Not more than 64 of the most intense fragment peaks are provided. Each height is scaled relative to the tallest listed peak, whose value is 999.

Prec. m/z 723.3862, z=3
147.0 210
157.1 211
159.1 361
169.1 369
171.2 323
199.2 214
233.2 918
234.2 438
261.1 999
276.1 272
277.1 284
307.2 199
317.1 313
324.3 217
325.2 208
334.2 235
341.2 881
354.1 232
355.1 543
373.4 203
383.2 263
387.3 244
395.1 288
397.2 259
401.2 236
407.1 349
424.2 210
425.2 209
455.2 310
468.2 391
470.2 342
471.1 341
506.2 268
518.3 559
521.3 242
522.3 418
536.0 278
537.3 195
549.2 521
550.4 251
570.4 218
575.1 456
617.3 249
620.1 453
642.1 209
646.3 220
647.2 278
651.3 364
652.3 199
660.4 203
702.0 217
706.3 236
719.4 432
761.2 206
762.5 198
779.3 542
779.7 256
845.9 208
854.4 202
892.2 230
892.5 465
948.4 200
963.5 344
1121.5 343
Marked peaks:
147.0	y1
159.1	Imm-W
233.2	a2
261.1	b2
276.1	y2
522.3	y4
651.3	y5
652.3	y5 isotope
779.3	y6
892.5	y7
948.4	b8
963.5	y8
1121.5	y10
Best match: FLLPAWYGVGTALQEFVEK (99%)
Modified residues: none; Monoisotopic mass: 2167.1354 Da; Precursor mass error: +0.6 ppm; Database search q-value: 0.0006; From protein: Phosphoenolpyruvate carboxylase (ppc, Q117S5); Location: 868-886; Order taken from the database: F1-L2, L3-G8, G10-T11, F16-V17

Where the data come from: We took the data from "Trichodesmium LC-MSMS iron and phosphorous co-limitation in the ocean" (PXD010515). Derived from Trichodesmium erythraeum IMS101. Experimental condition: strain: IMS101. Peptides were generated by digestion with trypsin. Instrument of acquisition: Orbitrap Fusion. Low-resolution MS/MS; allow 0.5 m/z on fragment masses.